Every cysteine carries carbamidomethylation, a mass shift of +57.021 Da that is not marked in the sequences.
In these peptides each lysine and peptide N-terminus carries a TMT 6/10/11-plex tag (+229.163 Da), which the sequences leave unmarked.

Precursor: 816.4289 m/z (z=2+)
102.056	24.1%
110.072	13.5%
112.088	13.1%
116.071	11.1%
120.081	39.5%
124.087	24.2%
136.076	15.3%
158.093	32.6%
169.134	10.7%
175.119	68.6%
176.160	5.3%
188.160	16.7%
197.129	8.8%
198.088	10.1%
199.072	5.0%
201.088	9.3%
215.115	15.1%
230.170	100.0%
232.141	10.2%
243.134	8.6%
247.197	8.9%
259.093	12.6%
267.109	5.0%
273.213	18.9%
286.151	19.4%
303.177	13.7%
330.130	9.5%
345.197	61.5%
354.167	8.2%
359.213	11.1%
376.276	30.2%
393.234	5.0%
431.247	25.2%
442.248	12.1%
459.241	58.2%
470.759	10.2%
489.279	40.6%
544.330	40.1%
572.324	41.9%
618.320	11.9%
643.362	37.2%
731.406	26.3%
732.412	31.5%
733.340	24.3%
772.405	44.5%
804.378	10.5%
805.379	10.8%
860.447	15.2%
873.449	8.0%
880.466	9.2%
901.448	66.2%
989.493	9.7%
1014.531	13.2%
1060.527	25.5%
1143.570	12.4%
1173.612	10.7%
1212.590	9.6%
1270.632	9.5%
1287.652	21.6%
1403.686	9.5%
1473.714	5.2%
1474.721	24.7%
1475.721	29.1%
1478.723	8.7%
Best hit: DNLAEELESVAGR
Probability: 0.99
PTMs: only the fixed ones
Chemical formula: C65[13C]4H115N18[15N]O26
Protein's organism: Mus musculus
Residues whose order the peaks leave open: S9-V10
Peak identities:
- whole tag, 230.170
- y1+, 175.119
- b6+, 901.448
- b1+, 345.197
- b2+, 459.241
- b5+, 772.405
- b3+, 572.324
- y5+, 489.279
- a3+, 544.330
- b4+, 643.362
- y1-NH3+, 158.093
- y7+, 731.406
- y10+, 1060.527
- a2+, 431.247
- immonium E, 102.056
- y12+, 1287.652
- y3-NH3+, 286.151
- y8+, 860.447
- y2-NH3+, 215.115
- y3+, 303.177
- b7+, 1014.531
- immonium R-NH3, 112.088
- int. EE, 259.093
- b8+, 1143.570
- y6+, 618.320
- y11+, 1173.612
- y2+, 232.141
- y9+, 989.493
- b9-H2O+, 1212.590
- int. AEE, 330.130
- y12-NH3+, 1270.632
- int. AE, 201.088
- int. EL, 243.134
- a6+, 873.449

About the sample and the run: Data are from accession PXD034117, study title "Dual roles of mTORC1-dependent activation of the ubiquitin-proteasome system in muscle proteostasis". Source species: Mus musculus. Protein digestion was performed with trypsin. Data were collected on Q Exactive HF.